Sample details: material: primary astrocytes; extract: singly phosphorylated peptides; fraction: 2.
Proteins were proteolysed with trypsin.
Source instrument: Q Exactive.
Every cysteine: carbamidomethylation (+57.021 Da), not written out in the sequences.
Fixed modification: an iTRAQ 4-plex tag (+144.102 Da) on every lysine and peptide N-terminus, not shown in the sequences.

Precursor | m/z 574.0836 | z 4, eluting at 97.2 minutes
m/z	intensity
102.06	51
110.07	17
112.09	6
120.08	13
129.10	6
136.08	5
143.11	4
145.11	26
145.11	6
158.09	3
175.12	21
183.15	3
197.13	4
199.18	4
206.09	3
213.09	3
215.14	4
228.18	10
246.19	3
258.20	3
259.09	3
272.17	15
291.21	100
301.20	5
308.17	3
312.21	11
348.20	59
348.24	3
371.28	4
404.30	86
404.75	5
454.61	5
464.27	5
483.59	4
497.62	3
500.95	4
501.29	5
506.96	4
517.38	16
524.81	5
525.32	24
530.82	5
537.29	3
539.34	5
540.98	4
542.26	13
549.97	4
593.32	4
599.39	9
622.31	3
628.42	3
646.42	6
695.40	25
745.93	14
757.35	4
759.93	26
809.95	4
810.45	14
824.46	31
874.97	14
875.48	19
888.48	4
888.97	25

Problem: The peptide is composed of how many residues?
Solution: Its length is 15 residues.

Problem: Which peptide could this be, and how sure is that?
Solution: YKDIIRQPSEEEIIK
How sure: confident

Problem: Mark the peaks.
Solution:
Imm-E 102.06
Imm-R-NH3 112.09
Imm-Y 136.08
tag ion 145.11
int(EE) 259.09
y1 291.21
b1 308.17
b3(2+) 348.20
y2 404.30
b4(2+) 404.75
b10(3+) 506.96
y3 517.38
b6-NH3(2+) 530.82
b6(2+) 539.34
b11(3+) 549.97
y4-H2O 628.42
y4 646.42
b3 695.40
b10(2+) 759.93
b11(2+) 824.46
b12(2+) 888.97

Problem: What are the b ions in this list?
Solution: b1, b3, b4, b6, b10, b11 and b12.

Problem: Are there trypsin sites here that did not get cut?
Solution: It contains 2, located after K2 and R6.

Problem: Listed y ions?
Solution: y1, y2, y3 and y4.

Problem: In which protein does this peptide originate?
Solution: Astrocytic phosphoprotein PEA-15 (Pea15, Q62048), residues 108 to 122.